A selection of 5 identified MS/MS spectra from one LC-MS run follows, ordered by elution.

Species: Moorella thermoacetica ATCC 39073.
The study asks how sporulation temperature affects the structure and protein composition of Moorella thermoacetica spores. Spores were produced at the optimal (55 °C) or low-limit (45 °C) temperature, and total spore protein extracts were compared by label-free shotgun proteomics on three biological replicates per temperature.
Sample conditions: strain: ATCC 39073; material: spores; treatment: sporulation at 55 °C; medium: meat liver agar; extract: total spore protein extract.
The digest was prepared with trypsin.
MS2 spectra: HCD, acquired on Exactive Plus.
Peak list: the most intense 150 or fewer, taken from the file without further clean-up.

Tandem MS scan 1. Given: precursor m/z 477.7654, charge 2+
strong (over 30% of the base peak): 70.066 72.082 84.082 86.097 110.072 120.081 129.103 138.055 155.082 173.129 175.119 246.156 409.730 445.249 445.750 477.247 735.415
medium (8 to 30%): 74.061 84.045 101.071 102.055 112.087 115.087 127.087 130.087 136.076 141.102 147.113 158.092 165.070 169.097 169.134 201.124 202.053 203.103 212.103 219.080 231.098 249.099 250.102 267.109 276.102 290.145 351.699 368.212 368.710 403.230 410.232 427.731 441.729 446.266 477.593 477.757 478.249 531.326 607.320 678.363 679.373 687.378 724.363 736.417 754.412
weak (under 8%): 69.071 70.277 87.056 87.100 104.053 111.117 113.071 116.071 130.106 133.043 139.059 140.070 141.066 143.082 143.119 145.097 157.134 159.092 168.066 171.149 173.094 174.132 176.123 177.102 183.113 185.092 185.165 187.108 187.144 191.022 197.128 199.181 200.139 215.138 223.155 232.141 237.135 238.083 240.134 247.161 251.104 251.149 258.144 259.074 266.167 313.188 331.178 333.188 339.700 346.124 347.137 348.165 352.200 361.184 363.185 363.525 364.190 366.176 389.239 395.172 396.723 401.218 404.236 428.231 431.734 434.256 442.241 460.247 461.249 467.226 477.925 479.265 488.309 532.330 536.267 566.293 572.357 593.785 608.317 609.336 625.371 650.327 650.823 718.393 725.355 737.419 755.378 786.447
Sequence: SLEHVLEK [very high, 99%]
Ions assigned: imm. L/I = 86.10, y1-H2O = 129.10, a2 = 173.13, imm. V = 72.08, imm. K-NH3 = 84.08, imm. H = 110.07, y1 = 147.11, imm. E-H2O = 84.05, y1-NH3 = 130.09, b2 = 201.12, imm. E = 102.06, y6 = 754.41, y3 = 389.24, EHV internal = 366.18, y5 = 625.37, imm. L/I iso1 = 87.10, b5 = 566.29, b4 = 467.23, y4 = 488.31, y2-H2O = 258.14, b2-H2O = 183.11, LEHV internal = 479.27, y5 2+ = 313.19, y1-H2O iso1 = 130.11, y7 2+ = 434.26, EHV-H2O internal = 348.17, a2 iso1 = 174.13
Another precursor seems to contribute: TEDYITGR, charge 2, m/z 477.73; its peaks: y1 = 175.12, b2 = 231.10, y2 = 232.14, y3 = 333.19, b3 = 346.12, y5 = 609.34, y6 = 724.36

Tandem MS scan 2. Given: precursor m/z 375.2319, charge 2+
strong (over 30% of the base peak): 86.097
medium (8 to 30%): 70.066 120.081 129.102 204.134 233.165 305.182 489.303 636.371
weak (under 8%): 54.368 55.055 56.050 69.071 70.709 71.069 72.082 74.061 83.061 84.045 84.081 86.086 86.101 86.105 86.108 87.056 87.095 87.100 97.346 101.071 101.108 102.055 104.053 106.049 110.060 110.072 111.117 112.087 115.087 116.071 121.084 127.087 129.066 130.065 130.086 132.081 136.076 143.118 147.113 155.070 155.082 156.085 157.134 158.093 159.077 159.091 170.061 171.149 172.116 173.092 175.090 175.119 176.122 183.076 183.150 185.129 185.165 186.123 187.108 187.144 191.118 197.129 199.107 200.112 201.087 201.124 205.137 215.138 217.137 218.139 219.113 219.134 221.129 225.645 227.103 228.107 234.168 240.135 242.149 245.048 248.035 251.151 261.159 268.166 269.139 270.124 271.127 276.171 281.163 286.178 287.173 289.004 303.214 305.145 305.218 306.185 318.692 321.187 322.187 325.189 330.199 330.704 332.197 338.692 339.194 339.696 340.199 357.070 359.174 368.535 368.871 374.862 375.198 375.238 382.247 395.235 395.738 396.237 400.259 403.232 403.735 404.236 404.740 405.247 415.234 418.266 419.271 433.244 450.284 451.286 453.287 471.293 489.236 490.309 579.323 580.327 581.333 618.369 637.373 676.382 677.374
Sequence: IFALTGK [very high, 99%]
Ions assigned: imm. L/I = 86.10, imm. F = 120.08, a2 = 233.17, y3 = 305.18, y5 = 489.30, y2 = 204.13, y6 = 636.37, y1-H2O = 129.10, y1 = 147.11, y4 = 418.27, b2 = 261.16, imm. K-NH3 = 84.08, FA internal = 219.11, LT-CO internal = 187.14, AL internal = 185.13, y5 iso1 = 490.31, imm. T = 74.06, y3-H2O = 287.17, imm. F iso1 = 121.08, y2-H2O = 186.12, a2 iso1 = 234.17, b3 = 332.20, y6 iso1 = 637.37, y1-NH3 = 130.09, AL-CO internal = 157.13, y5-H2O = 471.29, LT internal = 215.14, FA-CO internal = 191.12, y3 iso1 = 306.19, FALT internal = 433.24, y2-NH3 = 187.11, ALT internal = 286.18, y4-H2O = 400.26, y4 iso1 = 419.27, ALT-H2O internal = 268.17, LT-H2O internal = 197.13, y4-NH3 2+ = 201.12, TG internal = 159.08, imm. K = 101.11, y2 iso1 = 205.14, y6 2+ = 318.69

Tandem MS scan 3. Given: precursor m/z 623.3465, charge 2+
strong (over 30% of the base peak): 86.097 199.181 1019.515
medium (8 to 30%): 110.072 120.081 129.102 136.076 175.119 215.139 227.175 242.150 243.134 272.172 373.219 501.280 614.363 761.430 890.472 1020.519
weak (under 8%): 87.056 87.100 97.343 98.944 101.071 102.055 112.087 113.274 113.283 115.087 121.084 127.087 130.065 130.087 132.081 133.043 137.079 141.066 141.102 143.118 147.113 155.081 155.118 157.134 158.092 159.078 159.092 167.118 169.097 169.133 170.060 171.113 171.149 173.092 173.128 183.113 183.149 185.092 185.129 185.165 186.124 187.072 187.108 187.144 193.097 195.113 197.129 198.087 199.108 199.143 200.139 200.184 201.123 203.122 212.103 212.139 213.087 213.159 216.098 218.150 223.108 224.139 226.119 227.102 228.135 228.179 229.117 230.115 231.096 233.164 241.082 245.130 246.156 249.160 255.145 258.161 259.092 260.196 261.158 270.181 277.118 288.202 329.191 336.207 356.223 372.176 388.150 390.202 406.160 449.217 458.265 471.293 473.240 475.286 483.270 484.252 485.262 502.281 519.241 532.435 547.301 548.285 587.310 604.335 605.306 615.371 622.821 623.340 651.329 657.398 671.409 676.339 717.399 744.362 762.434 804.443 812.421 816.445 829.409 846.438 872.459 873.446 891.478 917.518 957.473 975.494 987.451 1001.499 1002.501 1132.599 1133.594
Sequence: LLEEFIQTPR [very high, 99%]
Ions assigned: imm. L/I = 86.10, a2 = 199.18, y8 = 1019.52, b2 = 227.18, y6 = 761.43, y7 = 890.47, imm. F = 120.08, y4 = 501.28, y5 = 614.36, y8 iso1 = 1020.52, y2 = 272.17, y1 = 175.12, y3 = 373.22, LE internal = 243.13, LE-CO internal = 215.14, IQ internal = 242.15, EE internal = 259.09, y7 iso1 = 891.48, imm. E = 102.06, y8-H2O = 1001.50, y6 iso1 = 762.43, y2-NH3 = 255.15, EEF internal = 406.16, y9 = 1132.60, LEE internal = 372.18, TP-CO internal = 171.11, EE-H2O internal = 241.08, y4-H2O = 483.27, EEF-H2O internal = 388.15, imm. Q = 101.07, a2 iso1 = 200.18, FI-CO internal = 233.16, imm. L/I iso1 = 87.10, y5 iso1 = 615.37, b4 = 485.26, y7-H2O = 872.46, y4 iso1 = 502.28, LEEF internal = 519.24, y4-NH3 = 484.25, y8-H2O iso1 = 1002.50, EE-CO internal = 231.10, TP internal = 199.11, FI internal = 261.16, y9 iso1 = 1133.59, y1-NH3 = 158.09, QT-H2O internal = 212.10, b2 iso1 = 228.18, EFI internal = 390.20, imm. R-NH3 = 112.09, EF internal = 277.12, y7-NH3 = 873.45, imm. F iso1 = 121.08, QT internal = 230.12

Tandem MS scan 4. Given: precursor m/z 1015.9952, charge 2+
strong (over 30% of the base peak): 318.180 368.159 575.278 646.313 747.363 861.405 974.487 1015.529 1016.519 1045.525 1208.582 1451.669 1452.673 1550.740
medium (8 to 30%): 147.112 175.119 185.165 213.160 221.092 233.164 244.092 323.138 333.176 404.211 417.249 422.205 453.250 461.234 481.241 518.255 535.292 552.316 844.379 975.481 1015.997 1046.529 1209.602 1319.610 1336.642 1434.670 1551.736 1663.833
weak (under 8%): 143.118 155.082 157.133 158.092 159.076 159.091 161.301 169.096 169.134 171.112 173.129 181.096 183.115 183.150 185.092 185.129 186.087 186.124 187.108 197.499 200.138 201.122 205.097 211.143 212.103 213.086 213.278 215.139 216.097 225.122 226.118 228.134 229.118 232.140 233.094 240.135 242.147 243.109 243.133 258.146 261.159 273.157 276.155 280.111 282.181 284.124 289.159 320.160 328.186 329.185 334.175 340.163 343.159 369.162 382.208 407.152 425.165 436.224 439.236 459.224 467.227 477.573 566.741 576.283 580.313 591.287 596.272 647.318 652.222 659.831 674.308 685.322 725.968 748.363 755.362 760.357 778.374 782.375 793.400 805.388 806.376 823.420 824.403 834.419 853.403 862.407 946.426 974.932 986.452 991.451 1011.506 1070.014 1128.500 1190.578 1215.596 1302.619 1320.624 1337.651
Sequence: YGFLVDQYALNTAGGGAGEK [very high, 99%]
Ions assigned: b3 = 368.16, y15 = 1451.67, y12 = 1045.53, y10 = 861.41, y11 = 974.49, y7 = 575.28, y13 = 1208.58, y8 = 646.31, y16 = 1550.74, y9 = 747.36, GFL internal = 318.18, y15 iso1 = 1452.67, b4 = 481.24, y14-NH3 = 1319.61, a4 = 453.25, y6 = 518.26, y12 iso1 = 1046.53, b2 = 221.09, y14 = 1336.64, y3 = 333.18, LV internal = 213.16, y16 iso1 = 1551.74, y1 = 147.11, y10-NH3 = 844.38, LV-CO internal = 185.17, prec 2+ = 1016.00, DQ internal = 244.09, y5 = 461.23, GFLV internal = 417.25, y4 = 404.21, y10-H2O 2+ = 422.21, FL-CO internal = 233.16, a5 = 552.32, y17 = 1663.83, b3 iso1 = 369.16, y10 iso1 = 862.41, FL internal = 261.16, GF internal = 205.10, b5 = 580.31, b7-NH3 = 806.38, y13-H2O = 1190.58, DQY internal = 407.15, LVD internal = 328.19, b8 = 986.45, y14-NH3 iso1 = 1320.62, y9 iso1 = 748.36, LN-CO internal = 200.14, y8 iso1 = 647.32, y14 iso1 = 1337.65, LN internal = 228.13, b7-H2O = 805.39, AGG internal = 186.09, y7 iso1 = 576.28, VDQ internal = 343.16, a3 = 340.16, NT internal = 216.10, y2-H2O = 258.15, y3 iso1 = 334.18, AGGG internal = 243.11, AL-CO internal = 157.13, y2 = 276.16, AL internal = 185.13

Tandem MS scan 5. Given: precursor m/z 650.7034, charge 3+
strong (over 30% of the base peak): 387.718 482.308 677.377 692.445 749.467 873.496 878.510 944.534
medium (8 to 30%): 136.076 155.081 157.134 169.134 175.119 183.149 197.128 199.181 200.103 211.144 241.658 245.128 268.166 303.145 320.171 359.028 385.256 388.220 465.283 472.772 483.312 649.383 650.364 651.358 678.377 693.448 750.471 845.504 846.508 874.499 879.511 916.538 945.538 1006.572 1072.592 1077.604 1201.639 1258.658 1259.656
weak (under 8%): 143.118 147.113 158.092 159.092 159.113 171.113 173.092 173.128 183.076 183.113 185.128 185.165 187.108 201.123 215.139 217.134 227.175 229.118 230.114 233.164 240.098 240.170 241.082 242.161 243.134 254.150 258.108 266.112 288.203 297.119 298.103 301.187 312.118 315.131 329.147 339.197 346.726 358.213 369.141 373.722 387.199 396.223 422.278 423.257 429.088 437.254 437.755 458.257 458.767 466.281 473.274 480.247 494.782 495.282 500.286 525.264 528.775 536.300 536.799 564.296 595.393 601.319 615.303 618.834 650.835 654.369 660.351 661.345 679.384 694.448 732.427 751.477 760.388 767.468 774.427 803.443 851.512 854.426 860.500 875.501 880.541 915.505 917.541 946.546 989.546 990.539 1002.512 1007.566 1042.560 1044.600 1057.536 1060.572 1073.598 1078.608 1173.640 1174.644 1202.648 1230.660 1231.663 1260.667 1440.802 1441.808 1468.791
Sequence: YRPFLPVAQEGPLPPLR [very high, 99%]
Ions assigned: y4 = 482.31, y7 = 749.47, y6 = 692.45, b5 = 677.38, b7 = 873.50, y8 = 878.51, b6 2+ = 387.72, b8 = 944.53, y7 iso1 = 750.47, y1 = 175.12, a7 = 845.50, y4 2+ = 241.66, b5 iso1 = 678.38, y6 iso1 = 693.45, y4 iso1 = 483.31, imm. Y = 136.08, b7 iso1 = 874.50, PV-CO internal = 169.13, LP-CO internal = 183.15, a5 = 649.38, AQ internal = 200.10, y4-NH3 = 465.28, b8 iso1 = 945.54, a8 = 916.54, b11 = 1258.66, y3 = 385.26, b6 2+ iso1 = 388.22, y8 iso1 = 879.51, y10 = 1077.60, PV internal = 197.13, y9 = 1006.57, b2-NH3 = 303.15, GP internal = 155.08, b2 = 320.17, b9 = 1072.59, LP internal = 211.14, a7 iso1 = 846.51, PVA internal = 268.17, b10 = 1201.64, PF internal = 245.13, b8 2+ = 472.77, b11 iso1 = 1259.66, b7 2+ = 437.25, a8 iso1 = 917.54, QE internal = 258.11, a10 = 1173.64, PVAQ internal = 396.22, VA-CO internal = 143.12, y9 iso1 = 1007.57, y5 = 595.39, b4 = 564.30, b9 iso1 = 1073.60, y9-H2O 2+ = 494.78, b8 2+ iso1 = 473.27, y9-NH3 = 989.55, y8-H2O = 860.50, QEG internal = 315.13, b10 iso1 = 1202.65, PF-CO internal = 217.13, PFL internal = 358.21, AQE internal = 329.15, y10 iso1 = 1078.61, a9 = 1044.60, b5 iso2 = 679.38, y7 iso2 = 751.48, y4 2+ iso1 = 242.16, b8 iso2 = 946.55, VA internal = 171.11, PVAQE internal = 525.26, a13 = 1440.80, y2 = 288.20, y6 2+ = 346.73, b7 2+ iso1 = 437.76, b6 = 774.43, a11 = 1230.66, y10-NH3 = 1060.57, y6 iso2 = 694.45, b9 2+ = 536.80, a11 iso1 = 1231.66, b7 iso2 = 875.50, b10 2+ = 601.32, QE-H2O internal = 240.10, a10 iso1 = 1174.64, y9-H2O 2+ iso1 = 495.28, a4 = 536.30, a13 iso1 = 1441.81, b11 iso2 = 1260.67, b13 = 1468.79, y1-NH3 = 158.09, QE-CO internal = 230.11, QEG-H2O internal = 297.12, b5-NH3 = 660.35